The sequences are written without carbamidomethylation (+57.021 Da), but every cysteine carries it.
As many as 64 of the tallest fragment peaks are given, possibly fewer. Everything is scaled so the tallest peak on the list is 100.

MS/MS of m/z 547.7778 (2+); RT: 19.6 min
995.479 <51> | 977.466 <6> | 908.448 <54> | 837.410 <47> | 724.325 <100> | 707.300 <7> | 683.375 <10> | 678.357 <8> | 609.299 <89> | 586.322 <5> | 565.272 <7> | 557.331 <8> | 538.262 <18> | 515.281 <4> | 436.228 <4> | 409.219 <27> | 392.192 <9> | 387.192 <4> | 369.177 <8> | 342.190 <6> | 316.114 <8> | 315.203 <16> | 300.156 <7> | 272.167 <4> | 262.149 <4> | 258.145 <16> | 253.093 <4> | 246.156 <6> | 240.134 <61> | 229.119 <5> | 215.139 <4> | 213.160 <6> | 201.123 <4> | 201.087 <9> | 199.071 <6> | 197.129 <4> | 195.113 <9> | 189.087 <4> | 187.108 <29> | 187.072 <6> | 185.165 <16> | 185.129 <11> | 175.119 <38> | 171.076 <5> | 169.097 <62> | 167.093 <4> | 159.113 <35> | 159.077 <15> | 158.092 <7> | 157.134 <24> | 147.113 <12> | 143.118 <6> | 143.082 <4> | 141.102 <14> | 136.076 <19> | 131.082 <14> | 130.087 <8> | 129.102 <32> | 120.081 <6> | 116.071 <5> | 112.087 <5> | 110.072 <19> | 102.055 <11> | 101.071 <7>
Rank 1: VSALDAEYAR
Posterior probability: 0.99
Could also be: none found
Mods: none; Chemical formula: C47H75N13O17; Calculated mass: 1093.5404 Da; Precursor error: +0.6 ppm; Explained intensity: 75%; Bond coverage: 9 of 9; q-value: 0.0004; Stretches of unproven order: none
Peak identities: 102.055 [Imm-E], 112.087 [Imm-R-NH3], 131.082 [int(SA-CO)], 136.076 [Imm-Y], 157.134 [int(AL-CO)], 158.092 [y_1-NH3], 159.077 [int(SA)], 159.113 [a_2], 169.097 [b_2-H2O], 175.119 [y_1], 185.129 [int(AL)], 187.072 [int(DA)], 187.108 [b_2], 201.087 [int(AE)], 201.123 [int(LD-CO)], 229.119 [int(LD)], 240.134 [b_3-H2O], 246.156 [y_2], 258.145 [b_3], 300.156 [int(ALD)], 316.114 [int(DAE)], 392.192 [y_3-NH3], 409.219 [y_3], 538.262 [y_4], 609.299 [y_5], 707.300 [y_6-NH3], 724.325 [y_6], 837.410 [y_7], 908.448 [y_8], 977.466 [y_9-H2O], 995.479 [y_9]
Likely co-fragmented peptide: KTDIVLESAPAAEPAK, charge 3, m/z 547.30; its peaks: 147.113 [y_1], 315.203 [y_3], 515.281 [y_5], 557.331 [b_5], 586.322 [y_6], 683.375 [y_7]

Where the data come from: The origin of the sample is Methylomonas sp. The sample: strain: DH-1; material: cells; medium: nitrate mineral salts medium with 20% methane. The proteins were cleaved with trypsin. The peptide ions were fragmented by HCD; the mass spectrometer was Q Exactive Plus.